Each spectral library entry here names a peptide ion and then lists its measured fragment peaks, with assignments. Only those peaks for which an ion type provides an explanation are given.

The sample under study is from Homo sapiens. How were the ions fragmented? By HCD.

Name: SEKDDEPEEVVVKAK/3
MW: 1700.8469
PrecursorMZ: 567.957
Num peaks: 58
129.102 62 y1-H2O
130.086 6 y1-NH3
147.113 14 y1
171.150 10 internal VV-CO
189.087 20 a2
199.108 13 internal EP-CO
199.145 10 internal VV
200.139 6 y2-H2O
201.123 9 y2-NH3
217.082 24 b2
218.150 24 y2
227.103 31 internal EP
228.171 13 internal VK
229.118 4 internal EV
231.061 3 internal DD
259.092 6 internal EE
272.694 7 y5++
322.228 10 y6++
328.187 6 internal EVV
328.233 7 y3-H2O
346.245 30 y3
352.639 6 b6++
356.146 23 internal EPE
359.155 6 internal KDD
377.745 17 y7-H2O++
392.162 3 b7-H2O++
398.276 11 internal VVKA
401.167 27 b7++
427.254 3 internal EVVV
445.313 60 y4
460.206 11 b4
465.688 14 b8++
488.198 19 internal EKDD
490.792 8 y9-H2O++
499.797 35 y9++
530.208 15 b9++
544.382 93 y5
557.220 3 b5-H2O
561.956 3 prec-H2O+++
562.285 6 prec-NH3+++
575.232 24 b5
579.744 3 b10++
643.451 54 y6
676.279 4 a6
686.266 16 b6-H2O
704.274 100 b6
734.883 3 y13-NH3++
743.395 13 y13++
754.483 7 y7-H2O
772.492 51 y7
883.526 8 y8-H2O
901.539 16 y8
912.353 5 b8-H2O
930.368 31 b8
998.585 8 y9
1041.404 8 b9-H2O
1059.411 35 b9
1158.480 7 b10
Probability: 99%

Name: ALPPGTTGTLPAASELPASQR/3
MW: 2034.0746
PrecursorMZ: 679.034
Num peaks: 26
101.071 13 imm Q
102.055 23 imm E
112.087 5 imm R-NH3
157.133 17 a2
158.092 5 y1-NH3
175.119 30 y1
185.128 8 b2
240.134 12 internal PAA
256.129 4 internal PGT
279.653 15 y5++
303.177 5 y2
327.166 5 internal PAAS
353.181 6 internal PPGT
373.181 5 y3-NH3
390.209 7 y3
461.247 12 y4
541.273 14 y5-NH3
558.299 100 y5
671.385 28 y6
796.414 5 b9
800.426 11 y7
887.461 20 y8
909.494 5 b10
958.496 12 y9
1029.521 5 y10
1126.592 12 y11
Probability: 99%